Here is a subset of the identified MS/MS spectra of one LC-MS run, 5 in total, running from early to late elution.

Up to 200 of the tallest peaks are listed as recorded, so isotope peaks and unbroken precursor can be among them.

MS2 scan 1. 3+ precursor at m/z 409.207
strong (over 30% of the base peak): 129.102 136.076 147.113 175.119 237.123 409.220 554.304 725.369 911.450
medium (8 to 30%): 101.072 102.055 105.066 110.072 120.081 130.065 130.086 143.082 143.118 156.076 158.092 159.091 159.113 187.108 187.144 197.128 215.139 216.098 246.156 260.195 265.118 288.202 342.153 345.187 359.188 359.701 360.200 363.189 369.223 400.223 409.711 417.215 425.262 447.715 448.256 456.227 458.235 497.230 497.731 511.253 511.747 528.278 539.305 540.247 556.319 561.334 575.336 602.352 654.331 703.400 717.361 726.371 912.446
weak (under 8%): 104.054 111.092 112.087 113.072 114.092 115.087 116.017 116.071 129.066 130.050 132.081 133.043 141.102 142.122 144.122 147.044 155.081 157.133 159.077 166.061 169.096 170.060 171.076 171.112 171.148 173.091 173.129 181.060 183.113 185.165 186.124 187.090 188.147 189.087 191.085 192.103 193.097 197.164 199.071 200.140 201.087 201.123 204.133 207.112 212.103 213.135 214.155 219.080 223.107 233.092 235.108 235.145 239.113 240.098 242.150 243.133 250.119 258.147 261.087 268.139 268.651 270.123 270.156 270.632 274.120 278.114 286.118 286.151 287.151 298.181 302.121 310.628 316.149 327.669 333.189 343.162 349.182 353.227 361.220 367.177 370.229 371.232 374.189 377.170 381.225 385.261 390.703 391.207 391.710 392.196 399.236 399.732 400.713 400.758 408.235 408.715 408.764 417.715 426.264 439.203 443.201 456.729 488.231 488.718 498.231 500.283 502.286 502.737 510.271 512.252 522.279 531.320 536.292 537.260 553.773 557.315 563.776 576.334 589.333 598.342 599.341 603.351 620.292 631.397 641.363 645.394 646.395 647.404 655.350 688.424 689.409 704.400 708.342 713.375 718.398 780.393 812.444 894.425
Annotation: {"175.12": "y1", "288.20": "y2", "425.26": "y3", "213.14": "y3++", "539.31": "y4", "270.16": "y4++", "654.33": "y5", "327.67": "y5++", "725.37": "y6", "363.19": "y6++", "911.45": "y7", "456.23": "y7++", "563.78": "y9++", "187.11": "b2", "158.09": "y1-NH3", "522.28": "y4-NH3", "708.34": "y6-NH3", "894.43": "y7-NH3", "447.72": "y7-NH3++", "511.25": "y8-H2O++", "511.75": "y8-NH3++", "169.10": "b2-H2O", "159.11": "a2", "101.07": "imm(Q)", "110.07": "imm(H)", "112.09": "imm(R-NH3)", "159.09": "imm(W)", "426.26": "y3 isotope", "456.73": "y7++ isotope", "512.25": "y8-NH3++ isotope", "726.37": "y6 isotope", "912.45": "y7 isotope"}
Peptide call: VSQWADNHLR 99%
Modifications: none
Calculated mass: 1224.6000 Da
Matched intensity: 25%
Cleavages seen: 9 of 9
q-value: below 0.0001
Species: Mus musculus
Residues the ladder does not order: none

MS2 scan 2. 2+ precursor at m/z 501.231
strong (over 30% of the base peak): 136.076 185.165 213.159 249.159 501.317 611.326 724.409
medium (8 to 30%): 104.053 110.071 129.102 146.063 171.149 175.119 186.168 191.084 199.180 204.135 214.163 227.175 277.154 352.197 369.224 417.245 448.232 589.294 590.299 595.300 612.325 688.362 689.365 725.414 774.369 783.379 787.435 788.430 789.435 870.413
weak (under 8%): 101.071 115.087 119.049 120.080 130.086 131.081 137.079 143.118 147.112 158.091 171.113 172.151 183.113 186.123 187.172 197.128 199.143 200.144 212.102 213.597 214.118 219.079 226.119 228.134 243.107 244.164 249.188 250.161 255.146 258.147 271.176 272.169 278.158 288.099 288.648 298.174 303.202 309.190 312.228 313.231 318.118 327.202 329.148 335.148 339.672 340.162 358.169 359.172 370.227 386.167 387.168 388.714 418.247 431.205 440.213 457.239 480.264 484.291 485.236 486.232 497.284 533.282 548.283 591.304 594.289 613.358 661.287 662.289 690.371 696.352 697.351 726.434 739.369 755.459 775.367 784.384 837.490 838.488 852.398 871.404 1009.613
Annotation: {"175.12": "y1", "335.15": "y2", "448.23": "y3", "595.30": "y4", "696.35": "y5", "783.38": "y6", "870.41": "y7", "219.08": "b2", "158.09": "y1-NH3", "318.12": "y2-NH3", "431.21": "y3-NH3", "339.67": "y5-H2O++", "340.16": "y5-NH3++", "852.40": "y7-H2O", "288.10": "b3-H2O", "191.08": "a2", "104.05": "imm(M)", "120.08": "imm(F)", "697.35": "y5 isotope", "784.38": "y6 isotope"}
Peptide call: MSSTFIC(+57.02)R 99%
Modifications: carbamidomethylation on C7
Calculated mass: 1000.4470 Da
Matched intensity: 13%
Cleavages seen: 7 of 7
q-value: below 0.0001
Residues the ladder does not order: none
Probably mixed in: LVVVGDGGVGK [z=2] - y1 147.11, y2 204.14, b2 213.16, y3 303.20, b3 312.23, y5 417.25, y7 589.29, y8 688.36

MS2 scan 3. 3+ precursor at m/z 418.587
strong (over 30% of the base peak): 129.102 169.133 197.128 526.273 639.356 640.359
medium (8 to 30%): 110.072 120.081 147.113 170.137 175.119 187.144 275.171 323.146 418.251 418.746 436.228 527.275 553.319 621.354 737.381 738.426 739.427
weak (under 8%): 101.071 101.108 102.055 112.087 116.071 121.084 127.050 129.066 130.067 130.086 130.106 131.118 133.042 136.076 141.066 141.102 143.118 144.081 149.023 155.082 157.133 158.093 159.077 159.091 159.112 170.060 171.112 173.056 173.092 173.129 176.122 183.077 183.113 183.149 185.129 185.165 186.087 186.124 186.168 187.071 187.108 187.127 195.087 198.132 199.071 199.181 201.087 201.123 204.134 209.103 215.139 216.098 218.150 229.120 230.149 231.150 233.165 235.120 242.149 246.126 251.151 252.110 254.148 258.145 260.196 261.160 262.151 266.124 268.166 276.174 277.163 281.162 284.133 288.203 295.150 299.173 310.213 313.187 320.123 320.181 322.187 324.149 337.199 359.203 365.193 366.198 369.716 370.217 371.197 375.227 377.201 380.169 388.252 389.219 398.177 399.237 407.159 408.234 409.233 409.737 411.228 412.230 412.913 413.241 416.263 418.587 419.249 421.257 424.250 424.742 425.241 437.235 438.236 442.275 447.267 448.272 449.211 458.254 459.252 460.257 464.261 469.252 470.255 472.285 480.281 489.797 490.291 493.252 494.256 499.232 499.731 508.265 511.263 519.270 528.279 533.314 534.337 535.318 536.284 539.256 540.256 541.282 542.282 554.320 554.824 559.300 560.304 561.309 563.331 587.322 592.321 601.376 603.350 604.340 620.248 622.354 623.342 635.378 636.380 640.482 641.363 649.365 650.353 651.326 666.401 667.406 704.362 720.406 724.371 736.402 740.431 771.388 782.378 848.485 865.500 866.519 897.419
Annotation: {"175.12": "y1", "288.20": "y2", "416.26": "y3", "553.32": "y4", "277.16": "y4++", "666.40": "y5", "865.50": "y7", "489.80": "y8++", "563.33": "y9++", "158.09": "y1-NH3", "399.24": "y3-NH3", "720.41": "y6-NH3", "424.74": "y7-NH3++", "186.12": "b3-H2O++", "101.11": "a1", "412.91": "p-NH3+++", "418.59": "p+++", "101.07": "imm(Q)", "110.07": "imm(H)", "112.09": "imm(R-NH3)", "120.08": "imm(F)", "121.08": "imm(F) isotope", "176.12": "y1 isotope", "425.24": "y7-NH3++ isotope", "554.32": "y4 isotope", "667.41": "y5 isotope"}
Peptide call: KFLQAIHQLR 90%
Modifications: none
Calculated mass: 1252.7404 Da
Matched intensity: 11%
Cleavages seen: 8 of 9
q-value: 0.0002
Residues the ladder does not order: Q4-A5

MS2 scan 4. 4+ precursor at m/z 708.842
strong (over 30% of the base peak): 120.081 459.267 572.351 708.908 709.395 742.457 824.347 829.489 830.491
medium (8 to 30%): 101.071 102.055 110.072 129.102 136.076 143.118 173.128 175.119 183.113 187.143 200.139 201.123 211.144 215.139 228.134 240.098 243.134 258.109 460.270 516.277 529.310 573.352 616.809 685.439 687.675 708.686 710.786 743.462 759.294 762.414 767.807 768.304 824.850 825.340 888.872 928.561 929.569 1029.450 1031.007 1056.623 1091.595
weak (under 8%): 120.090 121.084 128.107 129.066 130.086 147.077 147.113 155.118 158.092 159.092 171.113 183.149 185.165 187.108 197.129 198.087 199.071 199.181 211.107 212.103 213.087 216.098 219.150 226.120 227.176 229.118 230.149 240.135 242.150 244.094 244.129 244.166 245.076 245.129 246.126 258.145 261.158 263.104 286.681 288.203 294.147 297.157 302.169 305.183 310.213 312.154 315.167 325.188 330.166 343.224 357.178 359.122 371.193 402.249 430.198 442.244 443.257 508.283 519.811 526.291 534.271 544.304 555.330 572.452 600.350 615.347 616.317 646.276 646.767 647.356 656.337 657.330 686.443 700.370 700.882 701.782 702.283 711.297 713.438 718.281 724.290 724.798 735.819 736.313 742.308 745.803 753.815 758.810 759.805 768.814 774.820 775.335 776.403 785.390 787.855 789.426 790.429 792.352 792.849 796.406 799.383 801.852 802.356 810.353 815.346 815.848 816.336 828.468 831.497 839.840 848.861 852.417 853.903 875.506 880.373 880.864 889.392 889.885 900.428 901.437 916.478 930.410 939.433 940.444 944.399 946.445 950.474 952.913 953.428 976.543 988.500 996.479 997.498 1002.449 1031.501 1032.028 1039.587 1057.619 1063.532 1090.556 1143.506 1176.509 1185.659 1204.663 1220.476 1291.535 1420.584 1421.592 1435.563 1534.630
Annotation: {"175.12": "y1", "288.20": "y2", "402.25": "y3", "459.27": "y4", "572.35": "y5", "286.68": "y5++", "685.44": "y6", "343.22": "y6++", "742.46": "y7", "829.49": "y8", "928.56": "y9", "1056.62": "y10", "1185.66": "y11", "201.12": "b2", "315.17": "b3", "430.20": "b4", "657.33": "b6", "900.43": "b8", "1029.45": "b9", "1176.51": "b10", "1291.54": "b11", "646.28": "b11++", "1420.58": "b12", "710.79": "b12++", "1534.63": "b13", "767.81": "b13++", "824.35": "b14++", "888.87": "b15++", "952.91": "b16++", "1002.45": "b17++", "158.09": "y1-NH3", "442.24": "y4-NH3", "555.33": "y5-NH3", "1039.59": "y10-NH3", "519.81": "y10-H2O++", "762.41": "y14-H2O++", "183.11": "b2-H2O", "297.16": "b3-H2O", "701.78": "b12-H2O++", "758.81": "b13-H2O++", "759.29": "b13-NH3++", "815.35": "b14-H2O++", "815.85": "b14-NH3++", "880.37": "b15-NH3++", "944.40": "b16-NH3++", "173.13": "a2", "143.12": "internal GI-CO", "171.11": "internal GI", "187.11": "internal VS", "198.09": "internal TN-H2O", "199.18": "internal II-CO", "200.14": "internal NL-CO", "215.14": "internal LE-CO", "216.10": "internal TN", "226.12": "internal VSG-H2O", "227.18": "internal II", "228.13": "internal NL", "240.10": "internal EQ-H2O", "240.14": "internal SGI-H2O", "243.13": "internal LE", "244.09": "internal EN", "244.13": "internal VSG", "245.08": "internal DE", "258.11": "internal EQ", "258.15": "internal SGI", "357.18": "internal ENL", "359.12": "internal DEN", "371.19": "internal LEQ", "101.07": "imm(Q)", "102.06": "imm(E)", "460.27": "y4 isotope", "573.35": "y5 isotope", "686.44": "y6 isotope", "702.28": "b12-H2O++ isotope", "743.46": "y7 isotope", "768.30": "b13++ isotope", "824.85": "b14++ isotope", "830.49": "y8 isotope", "831.50": "y8 2nd isotope", "901.44": "b8 isotope", "929.57": "y9 isotope", "1057.62": "y10 isotope", "1421.59": "b12 isotope"}
Peptide call: VTNDARENEM(+15.99)DENLEQVSGIIGNLR 99%
Modifications: oxidation on M10
Calculated mass: 2831.3356 Da
Matched intensity: 57%
Cleavages seen: 21 of 24
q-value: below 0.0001
Species: Mus musculus
Residues the ladder does not order: V1-T2, A5-R6, E7-N8

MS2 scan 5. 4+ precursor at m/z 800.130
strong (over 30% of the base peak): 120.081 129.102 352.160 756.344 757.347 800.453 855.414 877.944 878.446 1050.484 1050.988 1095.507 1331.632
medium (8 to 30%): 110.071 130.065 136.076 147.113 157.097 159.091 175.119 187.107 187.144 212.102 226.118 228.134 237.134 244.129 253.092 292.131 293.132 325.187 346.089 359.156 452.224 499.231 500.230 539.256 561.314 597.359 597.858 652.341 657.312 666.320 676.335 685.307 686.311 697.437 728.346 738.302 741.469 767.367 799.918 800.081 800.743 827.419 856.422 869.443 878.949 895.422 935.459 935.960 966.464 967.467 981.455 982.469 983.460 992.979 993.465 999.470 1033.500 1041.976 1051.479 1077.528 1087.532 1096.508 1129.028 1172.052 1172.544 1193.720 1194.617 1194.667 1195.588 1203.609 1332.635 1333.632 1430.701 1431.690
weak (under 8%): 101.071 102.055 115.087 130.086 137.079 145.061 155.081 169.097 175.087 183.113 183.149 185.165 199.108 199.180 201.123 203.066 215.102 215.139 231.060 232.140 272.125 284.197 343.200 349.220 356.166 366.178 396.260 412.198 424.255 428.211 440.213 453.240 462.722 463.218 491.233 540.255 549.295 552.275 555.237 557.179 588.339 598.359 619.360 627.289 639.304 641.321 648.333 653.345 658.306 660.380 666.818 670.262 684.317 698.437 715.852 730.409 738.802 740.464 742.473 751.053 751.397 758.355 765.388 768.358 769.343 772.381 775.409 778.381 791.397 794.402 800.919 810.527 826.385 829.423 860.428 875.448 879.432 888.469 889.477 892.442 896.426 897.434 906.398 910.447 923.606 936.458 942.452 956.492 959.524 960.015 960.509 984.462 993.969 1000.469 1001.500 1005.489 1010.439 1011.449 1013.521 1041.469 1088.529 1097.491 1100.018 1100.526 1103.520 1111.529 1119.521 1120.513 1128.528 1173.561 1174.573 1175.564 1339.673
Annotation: {"175.12": "y1", "452.22": "y4", "539.26": "y5", "652.34": "y6", "767.37": "y7", "895.42": "y8", "966.46": "y9", "1095.51": "y10", "1331.63": "y12", "666.32": "y12++", "1430.70": "y13", "715.85": "y13++", "829.42": "y15++", "877.94": "y16++", "935.46": "y17++", "992.98": "y18++", "1050.48": "y19++", "1100.02": "y20++", "1128.53": "y21++", "1172.05": "y22++", "253.09": "b2", "352.16": "b3", "499.23": "b4", "685.31": "b5", "756.34": "b6", "855.41": "b7", "428.21": "b7++", "942.45": "b8", "999.47": "b9", "768.36": "b21+++", "657.31": "y12-H2O++", "1041.47": "y19-H2O++", "1119.52": "y21-H2O++", "462.72": "b8-H2O++", "981.46": "b9-H2O", "491.23": "b9-H2O++", "993.47": "b18-H2O++", "728.35": "a6", "827.42": "a7", "129.10": "internal GV-CO", "145.06": "internal SG", "157.10": "internal GV", "169.10": "internal VS-H2O", "183.11": "internal LS-H2O", "187.11": "internal VS", "201.12": "internal LS", "203.07": "internal DD-CO", "212.10": "internal PN", "215.10": "internal VD", "226.12": "internal VSG-H2O", "228.13": "internal NL", "231.06": "internal DD", "237.13": "internal HV", "244.13": "internal VSG", "272.13": "internal GVD", "325.19": "internal PNL", "343.20": "internal VSGV", "346.09": "internal DDD", "359.16": "internal SGVD", "366.18": "internal HVE", "424.26": "internal PNLV", "440.21": "internal DPNL", "561.31": "internal PNLVH", "660.38": "internal PNLVHV", "101.07": "imm(Q)", "102.06": "imm(E)", "110.07": "imm(H)", "120.08": "imm(F)", "136.08": "imm(Y)", "159.09": "imm(W)", "137.08": "imm(Y) isotope", "500.23": "b4 isotope", "540.26": "y5 isotope", "653.35": "y6 isotope", "666.82": "y12++ isotope", "686.31": "b5 isotope", "757.35": "b6 isotope", "758.36": "b6 2nd isotope", "856.42": "b7 isotope", "878.45": "y16++ isotope", "878.95": "y16++ 2nd isotope", "896.43": "y8 isotope", "897.43": "y8 2nd isotope", "935.96": "y17++ isotope", "936.46": "y17++ 2nd isotope", "967.47": "y9 isotope", "993.97": "b18-H2O++ isotope", "1000.47": "b9 isotope", "1041.98": "y19-H2O++ isotope", "1050.99": "y19++ isotope", "1096.51": "y10 isotope", "1100.53": "y20++ isotope", "1129.03": "y21++ isotope", "1172.54": "y22++ isotope", "1332.64": "y12 isotope", "1333.63": "y12 2nd isotope"}
Peptide call: DHVFWAVSGVDDDPNLVHVEAQDLSGGYR 99%
Modifications: none
Calculated mass: 3196.4850 Da
Matched intensity: 64%
Cleavages seen: 23 of 28
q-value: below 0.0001
Species: Mus musculus
Residues the ladder does not order: D1-H2, N15-L16, H18-V19, G26-Y28

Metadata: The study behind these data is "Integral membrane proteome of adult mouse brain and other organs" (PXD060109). The material is from Mus musculus. Conditions of this sample: genotype: wild type; material: forebrain; extract: integral membrane fraction (carbonate-extracted); time: adult. The digestion used trypsin.